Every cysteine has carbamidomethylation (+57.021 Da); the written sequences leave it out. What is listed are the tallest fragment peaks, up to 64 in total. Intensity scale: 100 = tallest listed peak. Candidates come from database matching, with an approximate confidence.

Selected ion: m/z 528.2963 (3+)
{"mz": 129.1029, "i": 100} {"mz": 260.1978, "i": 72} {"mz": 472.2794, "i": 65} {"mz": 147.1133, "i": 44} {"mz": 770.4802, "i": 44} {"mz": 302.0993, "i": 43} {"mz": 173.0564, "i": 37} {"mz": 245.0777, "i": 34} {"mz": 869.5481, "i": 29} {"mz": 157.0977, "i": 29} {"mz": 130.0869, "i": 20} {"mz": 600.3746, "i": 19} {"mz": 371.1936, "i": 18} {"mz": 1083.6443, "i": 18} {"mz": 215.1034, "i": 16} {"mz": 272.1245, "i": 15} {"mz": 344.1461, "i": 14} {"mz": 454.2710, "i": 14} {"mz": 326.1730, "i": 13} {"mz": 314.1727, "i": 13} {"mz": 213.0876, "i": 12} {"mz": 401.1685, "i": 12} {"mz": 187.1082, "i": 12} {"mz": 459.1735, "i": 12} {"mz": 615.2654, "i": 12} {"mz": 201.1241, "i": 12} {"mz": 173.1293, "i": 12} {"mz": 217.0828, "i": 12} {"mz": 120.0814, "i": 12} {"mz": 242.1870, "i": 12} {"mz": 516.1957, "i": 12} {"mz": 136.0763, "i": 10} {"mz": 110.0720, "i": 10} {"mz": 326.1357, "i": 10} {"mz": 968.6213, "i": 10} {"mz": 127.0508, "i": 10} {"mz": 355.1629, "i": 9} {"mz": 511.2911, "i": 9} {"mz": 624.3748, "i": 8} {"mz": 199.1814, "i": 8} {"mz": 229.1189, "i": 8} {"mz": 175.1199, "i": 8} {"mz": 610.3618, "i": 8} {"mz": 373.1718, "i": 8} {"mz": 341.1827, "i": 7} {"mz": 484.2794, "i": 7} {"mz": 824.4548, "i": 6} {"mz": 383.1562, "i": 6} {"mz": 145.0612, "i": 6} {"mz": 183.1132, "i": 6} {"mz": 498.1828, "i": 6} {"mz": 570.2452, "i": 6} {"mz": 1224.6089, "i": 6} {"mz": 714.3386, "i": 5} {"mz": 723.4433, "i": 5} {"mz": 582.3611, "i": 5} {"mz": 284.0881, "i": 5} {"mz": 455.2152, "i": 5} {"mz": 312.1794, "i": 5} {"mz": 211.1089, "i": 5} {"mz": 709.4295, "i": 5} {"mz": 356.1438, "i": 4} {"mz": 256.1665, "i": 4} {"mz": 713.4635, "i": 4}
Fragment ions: 147.1133 y1, 260.1978 y2, 472.2794 y4, 600.3746 y5, 713.4635 y6, 770.4802 y7, 869.5481 y8, 968.6213 y9, 1083.6443 y10, 157.0977 b2, 272.1245 b3, 401.1685 b4, 615.2654 b6, 714.3386 b7, 130.0869 y1-NH3, 242.1870 y2-H2O, 454.2710 y4-H2O, 582.3611 y5-H2O, 383.1562 b4-H2O, 129.1029 a2, 373.1718 a4, 145.0612 GD-CO internal, 173.0564 GD internal, 187.1082 VD-CO internal, 201.1241 EV-CO internal, 211.1089 EV-H2O internal, 213.0876 PD internal, 215.1034 VD internal, 217.0828 DE-CO internal, 229.1189 EV internal, 245.0777 DE internal, 256.1665 VVG internal, 284.0881 GDE-H2O internal, 302.0993 GDE internal, 314.1727 VDV internal, 326.1357 DEV-H2O internal, 326.1730 PDI internal, 341.1827 KPD internal, 344.1461 DEV internal, 371.1936 DVVG internal, 459.1735 DEVD internal
Sequences that fit:
1. VGDEVDVVGIKPDIK (99%)
Formula: C70H119N17O24
Intensity explained: 83%

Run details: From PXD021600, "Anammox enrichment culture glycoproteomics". Species listed for the study: Candidatus Kuenenia stuttgartensis and Candidatus Brocadia sapporoensis. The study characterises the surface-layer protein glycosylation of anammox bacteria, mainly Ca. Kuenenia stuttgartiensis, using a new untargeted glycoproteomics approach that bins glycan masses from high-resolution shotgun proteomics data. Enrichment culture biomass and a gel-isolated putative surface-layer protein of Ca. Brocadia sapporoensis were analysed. Sample conditions: material: enrichment culture biomass. Digest: trypsin. Spectra were acquired by HCD fragmentation; the instrument was Q Exactive.